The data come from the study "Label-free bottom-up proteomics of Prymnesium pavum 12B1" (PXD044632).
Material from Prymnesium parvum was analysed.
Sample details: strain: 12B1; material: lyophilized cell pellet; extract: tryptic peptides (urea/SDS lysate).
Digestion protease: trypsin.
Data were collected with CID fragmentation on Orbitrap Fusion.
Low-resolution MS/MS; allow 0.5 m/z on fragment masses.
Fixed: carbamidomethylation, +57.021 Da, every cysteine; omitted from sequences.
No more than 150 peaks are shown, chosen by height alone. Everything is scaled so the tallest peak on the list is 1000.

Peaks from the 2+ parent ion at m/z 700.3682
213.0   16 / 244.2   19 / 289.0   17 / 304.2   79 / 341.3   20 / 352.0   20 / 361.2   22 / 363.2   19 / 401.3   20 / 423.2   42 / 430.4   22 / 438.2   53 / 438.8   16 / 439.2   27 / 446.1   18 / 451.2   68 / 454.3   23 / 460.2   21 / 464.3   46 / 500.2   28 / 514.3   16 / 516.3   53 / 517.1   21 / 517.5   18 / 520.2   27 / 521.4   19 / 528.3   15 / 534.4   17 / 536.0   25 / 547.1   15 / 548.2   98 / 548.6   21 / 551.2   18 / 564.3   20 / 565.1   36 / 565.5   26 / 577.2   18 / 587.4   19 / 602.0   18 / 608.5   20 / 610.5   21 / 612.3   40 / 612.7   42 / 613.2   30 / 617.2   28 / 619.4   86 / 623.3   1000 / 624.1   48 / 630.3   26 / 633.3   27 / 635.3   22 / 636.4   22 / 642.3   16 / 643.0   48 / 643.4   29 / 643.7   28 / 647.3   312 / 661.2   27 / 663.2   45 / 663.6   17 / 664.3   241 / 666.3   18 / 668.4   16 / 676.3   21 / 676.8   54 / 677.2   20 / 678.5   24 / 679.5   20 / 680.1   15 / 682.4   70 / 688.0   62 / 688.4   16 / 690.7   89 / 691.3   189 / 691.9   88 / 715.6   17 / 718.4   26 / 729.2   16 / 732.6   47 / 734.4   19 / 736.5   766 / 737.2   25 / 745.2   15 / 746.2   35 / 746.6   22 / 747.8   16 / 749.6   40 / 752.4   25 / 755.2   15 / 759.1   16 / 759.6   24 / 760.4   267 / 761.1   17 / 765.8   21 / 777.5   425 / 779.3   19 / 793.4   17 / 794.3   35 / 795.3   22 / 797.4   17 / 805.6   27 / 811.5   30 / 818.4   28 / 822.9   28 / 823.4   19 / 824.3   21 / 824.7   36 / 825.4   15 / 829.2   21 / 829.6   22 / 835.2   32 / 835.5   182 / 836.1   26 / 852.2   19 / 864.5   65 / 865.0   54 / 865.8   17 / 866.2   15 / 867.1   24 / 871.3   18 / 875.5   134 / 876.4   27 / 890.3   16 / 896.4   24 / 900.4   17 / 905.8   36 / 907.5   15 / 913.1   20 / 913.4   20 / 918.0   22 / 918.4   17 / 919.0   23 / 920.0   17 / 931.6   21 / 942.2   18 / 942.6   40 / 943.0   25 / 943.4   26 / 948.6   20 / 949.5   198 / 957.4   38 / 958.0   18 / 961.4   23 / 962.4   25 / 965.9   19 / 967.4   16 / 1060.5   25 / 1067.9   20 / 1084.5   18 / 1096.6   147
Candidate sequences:
- FGVFNVIPSTYR	99%
Modifications: none | Chemical formula: C67H98N16O17 | Intensity explained: 53% | Cleavages seen: 6 of 11 | Neutral mass: 1398.722 Da
Fragment annotation: y3 439.2; y5 623.3; y6 736.5; y7 835.5; y8 949.5; y9 1096.6; b3 304.2; b4 451.2; b6 664.3; b7 777.5; y6-H2O 718.4; y8-H2O 931.6; b5-NH3 548.2; b6-NH3 647.3; b7-NH3 760.4; a4 423.2; prec-H2O^2 691.3